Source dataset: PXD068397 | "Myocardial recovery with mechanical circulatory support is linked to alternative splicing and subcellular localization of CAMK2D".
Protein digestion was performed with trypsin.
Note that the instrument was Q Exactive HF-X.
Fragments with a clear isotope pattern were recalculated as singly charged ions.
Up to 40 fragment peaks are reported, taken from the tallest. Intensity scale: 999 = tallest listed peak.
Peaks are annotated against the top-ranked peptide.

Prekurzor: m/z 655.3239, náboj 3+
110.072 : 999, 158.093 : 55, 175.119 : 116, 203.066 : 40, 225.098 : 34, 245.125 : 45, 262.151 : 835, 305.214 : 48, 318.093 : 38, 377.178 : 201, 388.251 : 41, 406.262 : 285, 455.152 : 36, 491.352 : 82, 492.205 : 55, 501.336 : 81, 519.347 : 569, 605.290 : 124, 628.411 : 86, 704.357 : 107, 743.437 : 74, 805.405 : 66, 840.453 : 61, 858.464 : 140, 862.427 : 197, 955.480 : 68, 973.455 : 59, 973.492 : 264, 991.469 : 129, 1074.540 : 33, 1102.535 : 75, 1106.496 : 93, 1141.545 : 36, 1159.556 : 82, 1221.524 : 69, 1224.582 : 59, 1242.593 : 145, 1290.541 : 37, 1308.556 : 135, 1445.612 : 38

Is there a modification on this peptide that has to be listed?
Yes, the following: a TMTpro tag on the N-terminus.

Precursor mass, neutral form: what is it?
Result 1962.950 Da; calc: (m/z − 1.00728) × 3.

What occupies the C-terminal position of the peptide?
Arginine [R].

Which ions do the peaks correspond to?
175.119 is y1 +R, 262.151 is y2 +S, 377.178 is y3 +D, 492.205 is y4 +D, 605.290 is y5 +L, 704.357 is y6 +V, 805.405 is y7 +T, 862.427 is y8 +G, 991.469 is y9 +E, 1106.496 is y10 +D, 1221.524 is y11 +D, 1308.556 is y12 +S, 1445.612 is y13 +H, 406.262 is b1 +[TMTpro]-T, 519.347 is b2 +L, 743.437 is b4 +HS, 858.464 is b5 +D, 973.492 is b6 +D, 1102.535 is b7 +E, 1159.556 is b8 +G, 158.093 is y1-17, 245.125 is y2-17, 973.455 is y9-18, 1290.541 is y12-18, 501.336 is b2-18, 840.453 is b5-18, 955.480 is b6-18, 1141.545 is b8-18, 1242.593 is b9-18, 491.352 is a2, 628.411 is a3, 1074.540 is a7, 203.066 is internal SD, 225.098 is internal HS, 318.093 is internal SDD, 455.152 is internal HSDD, 110.072 is imm(H), 305.214 is intact tag

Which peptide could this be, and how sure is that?
#1 [TMTpro]-TLHSDDEGTVLDDSR | 0.99

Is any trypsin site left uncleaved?
Zero missed sites.